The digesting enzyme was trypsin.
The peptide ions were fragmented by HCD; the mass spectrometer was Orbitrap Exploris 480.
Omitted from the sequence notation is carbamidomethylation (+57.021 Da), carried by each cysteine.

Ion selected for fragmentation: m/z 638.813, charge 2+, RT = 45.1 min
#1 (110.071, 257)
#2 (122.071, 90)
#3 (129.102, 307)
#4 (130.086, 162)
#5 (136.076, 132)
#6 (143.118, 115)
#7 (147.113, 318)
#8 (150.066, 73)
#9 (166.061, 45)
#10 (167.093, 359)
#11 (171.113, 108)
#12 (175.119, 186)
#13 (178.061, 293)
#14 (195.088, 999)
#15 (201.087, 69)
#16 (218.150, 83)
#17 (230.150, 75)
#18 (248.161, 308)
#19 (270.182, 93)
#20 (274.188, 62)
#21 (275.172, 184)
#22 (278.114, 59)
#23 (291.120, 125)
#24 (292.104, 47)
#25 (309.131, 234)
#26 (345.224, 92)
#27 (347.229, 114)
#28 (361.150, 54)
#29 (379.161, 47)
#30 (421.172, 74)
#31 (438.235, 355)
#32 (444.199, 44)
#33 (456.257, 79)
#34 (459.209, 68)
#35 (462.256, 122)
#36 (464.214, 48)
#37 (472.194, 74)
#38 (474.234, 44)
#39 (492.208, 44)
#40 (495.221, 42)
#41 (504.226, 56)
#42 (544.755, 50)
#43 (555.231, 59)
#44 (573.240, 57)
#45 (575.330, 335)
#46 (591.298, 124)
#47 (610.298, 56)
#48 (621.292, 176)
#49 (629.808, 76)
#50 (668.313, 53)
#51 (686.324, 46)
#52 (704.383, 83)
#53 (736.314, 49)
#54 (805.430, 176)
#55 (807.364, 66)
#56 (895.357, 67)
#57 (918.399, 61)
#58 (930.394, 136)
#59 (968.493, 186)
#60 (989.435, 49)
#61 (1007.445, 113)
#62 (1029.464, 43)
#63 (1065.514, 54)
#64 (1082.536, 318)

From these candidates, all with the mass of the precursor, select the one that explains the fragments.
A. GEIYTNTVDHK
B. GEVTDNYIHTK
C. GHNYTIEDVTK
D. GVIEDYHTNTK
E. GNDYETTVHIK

Option C. Count of matched b and y ions: 2 for A, 4 for B, 17 for C, 7 for D and 2 for E.

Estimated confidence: 99%
Fragment assignments: immonium H at 110.071, y1-H2O at 129.102, y1-NH3 at 130.086, immonium Y at 136.076, y1 at 147.113, a2 at 167.093, b2 at 195.088, y2-H2O at 230.150, y2 at 248.161, internal-NY at 278.114, b3-H2O at 291.120, b3-NH3 at 292.104, b3 at 309.131, y3 at 347.229, internal-NYT-H2O at 361.150, internal-NYT at 379.161, a4 at 444.199, internal-TIED at 459.209, y4 at 462.256, b4 at 472.194, b5-H2O at 555.231, b5 at 573.240, y5 at 591.298, y10++ at 610.298, precursor-H2O++ at 629.808, b6-H2O at 668.313, b6 at 686.324, y6 at 704.383, y7 at 805.430, b8 at 930.394, y8 at 968.493, b9 at 1029.464, y9-NH3 at 1065.514, y9 at 1082.536